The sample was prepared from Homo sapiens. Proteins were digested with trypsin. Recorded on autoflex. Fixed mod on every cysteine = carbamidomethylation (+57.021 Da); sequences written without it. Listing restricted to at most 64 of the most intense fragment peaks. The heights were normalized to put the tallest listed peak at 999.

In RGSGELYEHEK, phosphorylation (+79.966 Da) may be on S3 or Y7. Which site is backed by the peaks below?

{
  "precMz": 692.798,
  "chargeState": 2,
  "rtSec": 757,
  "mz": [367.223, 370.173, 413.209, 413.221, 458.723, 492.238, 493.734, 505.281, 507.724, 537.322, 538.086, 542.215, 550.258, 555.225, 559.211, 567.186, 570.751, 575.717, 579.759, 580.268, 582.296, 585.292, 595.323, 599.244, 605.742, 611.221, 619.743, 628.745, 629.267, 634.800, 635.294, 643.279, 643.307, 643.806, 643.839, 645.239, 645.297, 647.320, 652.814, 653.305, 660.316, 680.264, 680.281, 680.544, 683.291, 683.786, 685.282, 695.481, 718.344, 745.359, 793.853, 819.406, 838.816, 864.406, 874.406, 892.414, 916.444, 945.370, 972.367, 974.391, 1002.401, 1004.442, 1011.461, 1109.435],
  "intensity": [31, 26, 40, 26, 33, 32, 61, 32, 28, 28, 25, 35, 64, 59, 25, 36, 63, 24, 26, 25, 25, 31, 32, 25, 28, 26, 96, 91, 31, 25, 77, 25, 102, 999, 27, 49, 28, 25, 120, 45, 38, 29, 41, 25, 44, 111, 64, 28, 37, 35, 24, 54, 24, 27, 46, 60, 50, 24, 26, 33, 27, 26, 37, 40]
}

The position is S3, as in RGS(+79.97)GELYEHEK. When tested against b5 at 567.186 and b6 at 680.281, the placement at S3 holds and the placement at Y7 does not.

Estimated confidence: confident, 99%
Assigned peaks:
y3: 413.209
b5: 567.186
b6: 680.281
b8: 972.367
b9: 1109.435
b9²⁺: 555.225
b10²⁺: 619.743
y8-H2O²⁺: 493.734
y10-H2O²⁺: 605.742
b6-H3PO4: 582.296
b7-H3PO4: 745.359
b8-H3PO4: 874.406
b9-H3PO4: 1011.461
b10-H3PO4²⁺: 570.751
b10-NH3²⁺: 611.221
p-H3PO4²⁺: 643.806
p-H2O²⁺: 683.786
int YEHE: 559.211